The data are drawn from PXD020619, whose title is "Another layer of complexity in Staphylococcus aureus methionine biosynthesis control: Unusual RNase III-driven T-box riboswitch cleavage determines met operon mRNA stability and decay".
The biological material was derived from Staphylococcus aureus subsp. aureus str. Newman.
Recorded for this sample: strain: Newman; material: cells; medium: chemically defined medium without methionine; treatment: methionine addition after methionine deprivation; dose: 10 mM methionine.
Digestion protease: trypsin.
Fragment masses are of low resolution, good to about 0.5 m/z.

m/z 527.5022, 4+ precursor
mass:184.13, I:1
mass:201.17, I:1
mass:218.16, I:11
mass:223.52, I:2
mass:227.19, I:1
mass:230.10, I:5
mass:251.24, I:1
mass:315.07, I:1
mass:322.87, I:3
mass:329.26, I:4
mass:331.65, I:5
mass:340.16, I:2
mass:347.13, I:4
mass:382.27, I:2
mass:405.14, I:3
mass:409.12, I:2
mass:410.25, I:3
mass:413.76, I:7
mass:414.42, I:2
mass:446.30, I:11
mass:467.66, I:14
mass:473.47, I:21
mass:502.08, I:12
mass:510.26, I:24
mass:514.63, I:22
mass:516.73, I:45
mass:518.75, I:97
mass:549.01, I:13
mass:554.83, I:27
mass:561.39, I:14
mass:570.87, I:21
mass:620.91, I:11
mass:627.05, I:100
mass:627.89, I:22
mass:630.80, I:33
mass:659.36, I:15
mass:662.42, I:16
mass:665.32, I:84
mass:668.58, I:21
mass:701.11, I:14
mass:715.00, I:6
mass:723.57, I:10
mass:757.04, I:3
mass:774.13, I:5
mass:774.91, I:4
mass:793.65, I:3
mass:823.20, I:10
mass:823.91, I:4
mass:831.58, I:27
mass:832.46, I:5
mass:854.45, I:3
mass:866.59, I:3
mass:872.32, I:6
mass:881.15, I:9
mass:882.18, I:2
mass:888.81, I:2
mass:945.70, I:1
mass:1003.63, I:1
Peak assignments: 218.16: y2 +AK | 347.13: y3 +E | 446.30: y4 +V | 561.39: y5 +D | 662.42: y6 +T | 331.65: y6^2+ | 866.59: y8 +GF | 1003.63: y9 +H | 502.08: y9^2+ | 570.87: y10^2+ +H | 701.11: y12^2+ +FL | 467.66: y12^3+ | 665.32: y17^3+ | 230.10: b2 +ND | 854.45: b7 | 723.57: b12^2+ | 774.13: b13^2+ +T | 831.58: b14^2+ +D | 554.83: b14^3+ | 881.15: b15^2+ +V | 630.80: b16^3+ +E | 329.26: y3-H2O | 516.73: y13^3+ or b13^3+ | 627.05: y16^3+ or y11^2+
Candidate peptides:
- NDSKDFFLHHGFTDVEAK - 0.99
Mods: none
Molecular formula: C95H135N25O30
Calculated monoisotopic mass: 2105.9807 Da
Mass error: -0.5 ppm
Matched intensity: 60%
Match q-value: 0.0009
Protein: Uncharacterized N-acetyltransferase SAV1176 (SAV1176, Q931T2)
Residues: 117-134
Species: Staphylococcus aureus